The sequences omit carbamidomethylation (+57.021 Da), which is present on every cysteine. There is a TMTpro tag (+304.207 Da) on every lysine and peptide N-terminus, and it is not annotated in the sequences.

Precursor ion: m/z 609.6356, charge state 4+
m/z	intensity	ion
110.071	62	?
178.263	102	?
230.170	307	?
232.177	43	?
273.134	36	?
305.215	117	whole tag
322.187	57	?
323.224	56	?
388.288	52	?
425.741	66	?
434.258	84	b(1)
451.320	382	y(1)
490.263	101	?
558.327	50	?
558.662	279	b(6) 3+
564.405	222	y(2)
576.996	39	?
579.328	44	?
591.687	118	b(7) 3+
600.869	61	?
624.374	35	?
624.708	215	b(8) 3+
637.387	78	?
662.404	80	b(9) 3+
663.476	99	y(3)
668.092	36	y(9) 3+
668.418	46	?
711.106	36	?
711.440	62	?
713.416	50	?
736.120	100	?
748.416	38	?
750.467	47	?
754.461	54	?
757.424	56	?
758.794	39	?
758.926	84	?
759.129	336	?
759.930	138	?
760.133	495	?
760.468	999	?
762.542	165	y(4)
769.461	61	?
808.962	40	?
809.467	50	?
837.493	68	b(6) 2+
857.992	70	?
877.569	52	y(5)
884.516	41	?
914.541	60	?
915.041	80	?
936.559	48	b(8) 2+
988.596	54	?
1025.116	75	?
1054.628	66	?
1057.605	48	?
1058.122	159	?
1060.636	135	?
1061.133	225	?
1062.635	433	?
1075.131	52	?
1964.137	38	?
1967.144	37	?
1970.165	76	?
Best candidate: EMKEKDVVIK - 0.99
Elemental formula: C85[13C]28H195N17[15N]8O29S
Precursor error: +6.5 ppm
Intensity explained: 26%
Backbone bonds with an ion: 6 of 9
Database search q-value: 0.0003
Protein match: Leucine-rich PPR motif-containing protein, mitochondrial (Lrpprc, Q6PB66)
Residues: 772-781
Protein's organism: Mus musculus

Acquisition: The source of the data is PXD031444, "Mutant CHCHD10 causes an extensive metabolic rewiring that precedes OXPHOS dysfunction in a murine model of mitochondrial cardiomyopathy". The analysed material came from Mus musculus. Sample conditions: material: heart. The peptides come from proteins digested with trypsin. Spectra were recorded on Orbitrap Fusion Lumos using HCD fragmentation.